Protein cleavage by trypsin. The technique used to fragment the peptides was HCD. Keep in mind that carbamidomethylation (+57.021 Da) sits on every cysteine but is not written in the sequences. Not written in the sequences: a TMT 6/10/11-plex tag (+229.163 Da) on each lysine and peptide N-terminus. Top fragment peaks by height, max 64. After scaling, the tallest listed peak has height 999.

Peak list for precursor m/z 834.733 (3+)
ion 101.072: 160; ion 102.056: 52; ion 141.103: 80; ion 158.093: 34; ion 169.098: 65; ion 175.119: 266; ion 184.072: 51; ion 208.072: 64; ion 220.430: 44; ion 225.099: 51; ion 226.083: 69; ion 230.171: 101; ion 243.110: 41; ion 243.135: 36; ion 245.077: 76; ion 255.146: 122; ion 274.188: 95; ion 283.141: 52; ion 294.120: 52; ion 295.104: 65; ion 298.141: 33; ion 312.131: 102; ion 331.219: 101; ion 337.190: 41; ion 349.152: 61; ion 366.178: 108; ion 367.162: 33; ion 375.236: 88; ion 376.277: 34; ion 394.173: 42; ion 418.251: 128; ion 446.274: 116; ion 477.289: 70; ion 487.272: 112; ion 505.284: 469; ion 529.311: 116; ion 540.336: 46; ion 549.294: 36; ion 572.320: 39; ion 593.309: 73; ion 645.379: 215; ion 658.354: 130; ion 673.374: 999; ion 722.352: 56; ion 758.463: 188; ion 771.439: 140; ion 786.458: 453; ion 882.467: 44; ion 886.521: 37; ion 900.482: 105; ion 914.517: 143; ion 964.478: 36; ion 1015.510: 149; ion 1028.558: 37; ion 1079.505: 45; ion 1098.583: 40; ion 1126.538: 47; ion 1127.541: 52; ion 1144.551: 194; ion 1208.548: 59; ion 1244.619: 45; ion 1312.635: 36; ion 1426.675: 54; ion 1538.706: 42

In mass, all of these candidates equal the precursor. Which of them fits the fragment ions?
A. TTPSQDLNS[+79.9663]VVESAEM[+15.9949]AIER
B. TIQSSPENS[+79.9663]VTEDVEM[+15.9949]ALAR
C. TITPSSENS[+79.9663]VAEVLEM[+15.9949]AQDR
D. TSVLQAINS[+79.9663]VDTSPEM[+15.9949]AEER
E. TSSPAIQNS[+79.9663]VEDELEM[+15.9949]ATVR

Answer E: TSSPAIQNS[+79.9663]VEDELEM[+15.9949]ATVR. Matching the b and y ions to the spectrum gives 3 for A, 2 for B, 2 for C, 4 for D and 17 for E.

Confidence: secure
Peak assignments:
mz,ion
101.07,Imm-Q
102.06,Imm-E
141.10,int PA-CO
158.09,y1-NH3
169.10,int PA
175.12,y1
230.17,whole tag
243.11,int QN
243.14,int EL
245.08,int ED
274.19,y2
331.22,b1
375.24,y3
418.25,b2
446.27,y4
477.29,a3
487.27,b3-H2O
505.28,b3
529.31,y5-CH4SO
593.31,y5
645.38,a5
658.35,y6-CH4SO
673.37,b5
722.35,y6
758.46,a6
771.44,y7-CH4SO
786.46,b6
886.52,a7
900.48,y8-CH4SO
914.52,b7
964.48,y8
1015.51,y9-CH4SO
1028.56,b8
1079.51,y9
1144.55,y10-CH4SO
1208.55,y10
1538.71,b12